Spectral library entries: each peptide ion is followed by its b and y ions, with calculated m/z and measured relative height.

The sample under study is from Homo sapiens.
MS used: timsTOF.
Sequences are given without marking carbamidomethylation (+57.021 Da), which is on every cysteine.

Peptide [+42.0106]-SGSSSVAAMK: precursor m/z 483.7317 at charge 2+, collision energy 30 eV
278.15 15 y2
349.19 25 y3
420.23 16 y4
519.30 37 y5
547.24 20 b6
606.33 47 y6
618.27 13 b7
689.31 21 b8
693.36 100 y7
780.39 25 y8
837.41 43 y9

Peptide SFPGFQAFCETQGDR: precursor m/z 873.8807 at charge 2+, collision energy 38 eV
235.11 53 b2
332.16 43 b3
347.17 41 y3
389.18 69 b4
475.23 65 y4
536.25 62 b5
576.27 60 y5
664.31 66 b6
705.32 63 y6
735.35 32 b7
865.35 57 y7
882.41 30 b8
1012.42 45 y8
1042.45 38 b9
1083.45 34 y9
1171.49 33 b10
1211.51 100 y10
1358.58 26 y11
1512.65 36 y13

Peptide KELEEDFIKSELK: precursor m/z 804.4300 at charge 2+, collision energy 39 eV
371.23 79 b3
389.24 81 y3
476.27 31 y4
604.37 65 y5
629.31 60 b5
717.45 42 y6
744.34 98 b6
864.52 36 y7
979.55 72 y8
1004.49 100 b8
1108.59 33 y9
1132.59 36 b9
1237.63 27 y10
1348.66 33 b11
1350.72 27 y11

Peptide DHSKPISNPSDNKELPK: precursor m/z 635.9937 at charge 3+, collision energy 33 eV
253.09 71 b2
340.13 36 b3
357.25 63 y3
468.22 34 b4
486.29 34 y4
514.27 100 y9++
532.26 47 b10++
565.27 21 b5
571.30 56 y10++
646.80 66 b12++
678.36 31 b6
719.88 86 y13++
765.39 31 b7
775.37 76 b14++
827.44 79 y15++
843.46 27 y7
879.43 40 b8
880.43 33 b16++
930.49 50 y8
1027.54 44 y9
1063.52 25 b10
1141.58 28 y10
1178.54 32 b11

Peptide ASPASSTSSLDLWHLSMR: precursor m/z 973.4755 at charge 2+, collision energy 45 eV
643.33 100 y5
829.41 100 y6
942.50 92 y7
1057.52 63 y8
1257.64 88 y10

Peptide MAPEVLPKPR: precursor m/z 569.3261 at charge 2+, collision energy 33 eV
272.17 15 y2
497.32 100 y4
528.25 24 b5
610.40 72 y5
641.33 10 b6
709.47 26 y6
838.51 22 y7
935.57 14 y8
1006.60 41 y9

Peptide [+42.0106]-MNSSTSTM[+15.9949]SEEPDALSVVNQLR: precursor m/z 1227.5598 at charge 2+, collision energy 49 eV
462.17 50 b4
530.30 100 y4
563.21 60 b5
629.37 52 y5
898.33 77 b8
1114.40 29 b10
1211.67 57 y11

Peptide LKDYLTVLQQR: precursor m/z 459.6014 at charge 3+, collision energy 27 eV
367.71 67 b6++
431.24 54 y3
520.28 35 b4
544.32 100 y4
633.36 34 b5
643.39 28 y5
734.41 20 b6
744.44 30 y6
833.48 16 b7

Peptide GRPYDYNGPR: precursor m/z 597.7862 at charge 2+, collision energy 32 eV
329.19 46 y3
443.24 47 y4
474.25 66 b4
589.27 38 b5
606.30 95 y5
721.33 90 y6
752.34 21 b6
866.38 24 b7
884.39 52 y7
923.40 39 b8
981.44 100 y8
1020.45 16 b9

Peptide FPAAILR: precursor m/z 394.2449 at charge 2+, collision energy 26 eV
288.20 36 y2
316.17 26 b3
401.29 12 y3
472.32 26 y4
543.36 100 y5
640.41 23 y6

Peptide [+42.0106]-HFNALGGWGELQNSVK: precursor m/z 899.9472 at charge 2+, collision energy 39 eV
327.15 100 b2
333.21 51 y3
441.19 54 b3
447.26 79 y4
512.23 53 b4
575.31 67 y5
625.31 40 b5
682.33 58 b6
688.40 33 y6
739.35 75 b7
874.46 37 y8
925.43 58 b8
1060.54 33 y9
1111.50 52 b10
1117.56 55 y10
1174.59 34 y11
1287.67 28 y12
1352.64 39 b12
1358.71 80 y13
1472.75 48 y14
1553.71 29 b14

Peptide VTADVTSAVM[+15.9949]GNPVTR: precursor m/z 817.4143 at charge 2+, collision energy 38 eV
276.17 87 y2
375.24 65 y3
387.19 86 b4
472.29 57 y4
486.26 100 b5
587.30 93 b6
643.35 88 y6
790.39 83 y7
844.44 88 b9
889.46 25 y8
960.49 52 y9
991.48 67 b10
1047.53 54 y10
1048.50 40 b11
1148.57 54 y11

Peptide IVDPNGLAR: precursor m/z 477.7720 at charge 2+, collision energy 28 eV
213.16 33 b2
246.16 23 y2
328.19 35 b3
359.24 19 y3
416.26 29 y4
530.30 38 y5
539.28 15 b5
627.36 100 y6
742.38 71 y7
780.43 20 b8
841.45 60 y8

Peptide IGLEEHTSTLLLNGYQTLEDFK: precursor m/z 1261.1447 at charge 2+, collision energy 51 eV
409.21 49 y3
538.25 86 y4
651.33 93 y5
679.34 100 b6
780.39 78 b7
968.47 86 b9
1081.55 60 b10
1214.57 69 y10